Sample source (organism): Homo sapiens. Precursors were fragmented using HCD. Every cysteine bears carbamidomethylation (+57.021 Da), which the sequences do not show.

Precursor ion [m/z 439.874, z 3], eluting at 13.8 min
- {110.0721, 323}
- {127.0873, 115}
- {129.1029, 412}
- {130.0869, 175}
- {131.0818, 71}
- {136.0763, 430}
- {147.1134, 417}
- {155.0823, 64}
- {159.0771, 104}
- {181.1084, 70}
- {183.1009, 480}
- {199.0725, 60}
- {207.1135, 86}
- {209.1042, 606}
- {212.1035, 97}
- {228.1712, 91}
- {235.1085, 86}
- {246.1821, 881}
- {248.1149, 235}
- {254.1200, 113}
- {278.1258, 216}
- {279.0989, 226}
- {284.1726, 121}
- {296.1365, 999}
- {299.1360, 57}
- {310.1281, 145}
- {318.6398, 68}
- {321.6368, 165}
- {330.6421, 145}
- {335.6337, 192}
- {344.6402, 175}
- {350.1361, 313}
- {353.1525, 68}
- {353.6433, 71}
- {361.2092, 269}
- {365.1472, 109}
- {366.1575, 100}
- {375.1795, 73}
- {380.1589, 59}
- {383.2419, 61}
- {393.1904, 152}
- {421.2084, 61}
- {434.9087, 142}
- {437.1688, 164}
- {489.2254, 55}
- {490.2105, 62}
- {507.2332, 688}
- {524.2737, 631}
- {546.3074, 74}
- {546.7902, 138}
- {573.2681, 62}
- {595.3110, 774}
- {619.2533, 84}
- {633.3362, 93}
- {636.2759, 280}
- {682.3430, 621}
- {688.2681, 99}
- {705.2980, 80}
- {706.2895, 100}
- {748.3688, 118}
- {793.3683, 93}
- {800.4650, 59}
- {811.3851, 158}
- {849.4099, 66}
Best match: HASPNESAYDVK
Conf.: 99%
Modifications: none
Chemical formula: C56H84N16O21
Share of listed intensity explained: 77%
Bonds covered: 10 of 11
Protein: Transcription factor Dp family member 3 (TFDP3, Q5H9I0)
Protein's organism: Homo sapiens
Neutral mass: 1316.600 Da
Annotated peaks: b3 (296.14), y2 (246.18), y5 (595.31), b5 (507.23), y4 (524.27), y6 (682.34), b2 (209.10), immonium Y (136.08), y1 (147.11), y1-H2O (129.10), immonium H (110.07), int AYD (350.14), b6 (636.28), y3 (361.21), int YD (279.10), b3-H2O (278.13), y1-NH3 (130.09), int SAYD (437.17), y7 (811.39), b4 (393.19), b6-NH3 2+ (310.13), b5 2+ (254.12), int AS (159.08), int PN (212.10), y7-H2O (793.37), y2-H2O (228.17), int AY-CO (207.11), int AY (235.11), b6-NH3 (619.25), b7-H2O (705.30), b4-H2O (375.18), b7-NH3 2+ (353.64), int AS-CO (131.08), y3 2+ (181.11), b6 2+ (318.64), b7-H2O 2+ (353.15), b5-NH3 (490.21), int SPN (299.14), b5-H2O (489.23)